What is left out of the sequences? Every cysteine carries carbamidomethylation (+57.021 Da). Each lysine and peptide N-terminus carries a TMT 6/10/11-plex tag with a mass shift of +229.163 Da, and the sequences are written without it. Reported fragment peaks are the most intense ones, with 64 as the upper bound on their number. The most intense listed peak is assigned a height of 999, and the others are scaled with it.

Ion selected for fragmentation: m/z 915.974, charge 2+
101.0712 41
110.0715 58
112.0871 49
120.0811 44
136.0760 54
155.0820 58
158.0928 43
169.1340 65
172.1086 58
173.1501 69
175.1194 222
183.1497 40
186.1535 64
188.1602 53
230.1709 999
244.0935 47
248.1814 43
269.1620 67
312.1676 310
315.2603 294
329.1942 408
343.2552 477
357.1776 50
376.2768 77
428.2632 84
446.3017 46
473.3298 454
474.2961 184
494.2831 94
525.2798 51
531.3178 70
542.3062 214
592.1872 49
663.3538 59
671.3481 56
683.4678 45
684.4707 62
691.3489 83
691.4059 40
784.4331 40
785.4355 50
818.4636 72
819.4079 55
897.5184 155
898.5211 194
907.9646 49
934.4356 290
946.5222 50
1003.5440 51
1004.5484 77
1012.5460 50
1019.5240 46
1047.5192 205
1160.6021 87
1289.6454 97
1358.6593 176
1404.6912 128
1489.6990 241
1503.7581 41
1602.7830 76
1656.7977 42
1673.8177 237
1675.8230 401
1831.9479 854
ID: LMGCQDILENVPGR
P(correct): 0.99
Formula: C74[13C]4H132N21[15N]O24S2; Calculated mass: 1829.9331 Da; Cleavages seen: 12 of 13; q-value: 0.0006; Protein: Serine/threonine-protein kinase N2 (PKN2, Q16513); Taxon: Homo sapiens
Interpreted peaks:
230.1709,whole tag
343.2552,b1
329.1942,y3
312.1676,y3-NH3
315.2603,a1
934.4356,b6
175.1194,y1
542.3062,y5
1047.5192,b7
474.2961,b2
897.5184,y8
1289.6454,b9
1160.6021,b8
428.2632,y4
691.3489,b4
531.3178,b3
663.3538,a4
671.3481,y6
819.4079,b5
525.2798,y5-NH3
1012.5460,y9
357.1776,internal QDI
112.0871,imm(R-NH3)
1019.5240,a7
446.3017,a2
158.0928,y1-NH3
101.0712,imm(Q)
784.4331,y7

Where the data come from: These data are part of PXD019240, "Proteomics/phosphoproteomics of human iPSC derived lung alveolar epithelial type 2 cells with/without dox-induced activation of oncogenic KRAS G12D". Sample: Homo sapiens. Sample details: strain: iPSC line with NKX2-1 GFP and SFTPC tdTomato reporters; material: iPSC-derived alveolar epithelial type 2 cells; genotype: doxycycline-inducible KRAS G12D in AAVS1; extract: whole proteome; tmt mix: doxycycline vs vehicle. The peptides result from digestion with trypsin. Acquisition was done on Q Exactive HF-X. Peaks come from MaxQuant's processed lists, in which most multiply charged fragments are given as 1+.